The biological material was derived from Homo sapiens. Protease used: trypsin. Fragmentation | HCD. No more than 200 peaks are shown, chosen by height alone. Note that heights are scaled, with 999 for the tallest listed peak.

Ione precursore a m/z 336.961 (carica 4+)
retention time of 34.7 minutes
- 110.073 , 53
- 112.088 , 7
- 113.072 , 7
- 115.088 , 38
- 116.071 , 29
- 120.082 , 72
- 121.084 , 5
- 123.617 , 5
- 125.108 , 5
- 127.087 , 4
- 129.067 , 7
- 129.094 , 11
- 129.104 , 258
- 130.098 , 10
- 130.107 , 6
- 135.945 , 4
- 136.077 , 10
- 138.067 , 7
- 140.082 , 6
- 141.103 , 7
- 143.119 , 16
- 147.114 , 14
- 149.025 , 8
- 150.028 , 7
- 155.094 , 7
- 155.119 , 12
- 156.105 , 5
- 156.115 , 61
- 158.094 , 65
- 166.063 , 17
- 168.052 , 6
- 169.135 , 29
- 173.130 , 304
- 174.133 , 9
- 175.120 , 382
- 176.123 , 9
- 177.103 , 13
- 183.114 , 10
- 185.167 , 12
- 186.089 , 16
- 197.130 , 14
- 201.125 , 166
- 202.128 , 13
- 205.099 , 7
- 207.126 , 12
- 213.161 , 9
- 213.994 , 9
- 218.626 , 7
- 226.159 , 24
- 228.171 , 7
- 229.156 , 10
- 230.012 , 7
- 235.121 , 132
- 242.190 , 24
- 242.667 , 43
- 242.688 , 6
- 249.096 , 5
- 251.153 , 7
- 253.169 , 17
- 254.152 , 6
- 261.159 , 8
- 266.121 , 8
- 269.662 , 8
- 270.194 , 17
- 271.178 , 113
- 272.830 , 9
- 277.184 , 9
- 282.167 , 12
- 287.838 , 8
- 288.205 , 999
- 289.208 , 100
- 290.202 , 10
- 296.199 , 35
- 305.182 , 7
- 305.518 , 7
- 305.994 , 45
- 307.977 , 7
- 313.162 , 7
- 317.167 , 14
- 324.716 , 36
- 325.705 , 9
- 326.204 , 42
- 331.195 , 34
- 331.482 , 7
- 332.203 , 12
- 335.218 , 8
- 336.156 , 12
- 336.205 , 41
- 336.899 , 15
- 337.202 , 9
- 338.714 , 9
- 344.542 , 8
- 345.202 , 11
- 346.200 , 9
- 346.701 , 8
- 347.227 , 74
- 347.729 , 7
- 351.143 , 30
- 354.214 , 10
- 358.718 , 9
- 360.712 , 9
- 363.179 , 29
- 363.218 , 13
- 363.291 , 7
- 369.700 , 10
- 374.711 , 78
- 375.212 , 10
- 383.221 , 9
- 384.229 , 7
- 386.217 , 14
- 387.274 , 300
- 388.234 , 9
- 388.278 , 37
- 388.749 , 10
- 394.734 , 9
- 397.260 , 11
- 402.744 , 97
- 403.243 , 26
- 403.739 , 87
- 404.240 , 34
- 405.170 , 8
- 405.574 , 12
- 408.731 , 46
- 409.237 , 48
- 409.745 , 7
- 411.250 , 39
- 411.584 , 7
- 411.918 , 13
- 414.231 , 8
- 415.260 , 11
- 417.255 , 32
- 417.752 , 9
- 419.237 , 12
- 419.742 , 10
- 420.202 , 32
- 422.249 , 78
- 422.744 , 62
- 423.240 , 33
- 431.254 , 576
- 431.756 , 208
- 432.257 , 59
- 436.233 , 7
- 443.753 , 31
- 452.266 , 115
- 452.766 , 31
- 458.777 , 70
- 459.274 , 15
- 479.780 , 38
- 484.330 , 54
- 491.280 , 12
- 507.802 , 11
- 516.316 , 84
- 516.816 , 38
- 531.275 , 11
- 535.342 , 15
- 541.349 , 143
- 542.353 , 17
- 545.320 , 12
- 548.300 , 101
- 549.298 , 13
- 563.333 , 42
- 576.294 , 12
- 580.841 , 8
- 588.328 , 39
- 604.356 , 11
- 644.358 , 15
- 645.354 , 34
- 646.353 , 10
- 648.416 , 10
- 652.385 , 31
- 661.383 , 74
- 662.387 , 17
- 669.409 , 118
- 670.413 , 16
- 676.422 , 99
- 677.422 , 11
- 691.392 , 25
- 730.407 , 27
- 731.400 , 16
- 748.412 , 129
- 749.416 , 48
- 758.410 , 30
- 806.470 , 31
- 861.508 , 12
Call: LSLKPHQGPVLR (99%)
Modifications: none | Elemental formula: C61H105N19O15 | Monoisotopic mass: 1343.8038 Da | Explained intensity: 68% | Bond coverage: 11 of 11 | Source protein: PHD finger protein 12 (PHF12, Q96QT6) | Protein's organism: Homo sapiens
Peak identities: y2 at 288.205; b8++ at 431.254; y1 at 175.120; a2 at 173.130; y3 at 387.274; b8++ isotope at 431.756; b2 at 201.125; y5 at 541.349; int(PH) at 235.121; y6 at 669.409; y8++ at 452.266; y5++ at 271.178; y2 isotope at 289.208; b6 at 676.422; b7++ at 402.744; y7++ at 403.739; y9++ at 516.316; b8-H2O++ at 422.249; y1-NH3 at 158.094; b8-NH3++ at 422.744; b8++ 2nd isotope at 432.257; y4 at 484.330; imm H at 110.073; y4++ at 242.667; y11+++ at 411.250; y9++ isotope at 516.816; b9++ at 479.780; y3 isotope at 388.278; b3-H2O at 296.199; y7++ isotope at 404.240; int(PHQG) at 420.202; y8-NH3++ at 443.753; y6-NH3 at 652.385; y7 at 806.470; y8++ isotope at 452.766; int(PHQ) at 363.179; int(PV-CO) at 169.135; b7++ isotope at 403.243; int(LK) at 242.190; int(KP) at 226.159; y5 isotope at 542.353; y2-H2O at 270.194; y6 isotope at 670.413; int(QG) at 186.089; int(PV) at 197.130; b2 isotope at 202.128; int(KPH) at 363.218; int(PH-CO) at 207.126; int(KPHQ) at 491.280; int(VL-CO) at 185.167; b8 at 861.508; y9-NH3++ at 507.802; b6 isotope at 677.422; b2-H2O at 183.114; a2 isotope at 174.133; b6++ at 338.714; y1 isotope at 176.123; int(VL) at 213.161; b8+++ at 287.838; y9+++ at 344.542; imm R-NH3 at 112.088; y11+++ isotope at 411.584; int(GPV) at 254.152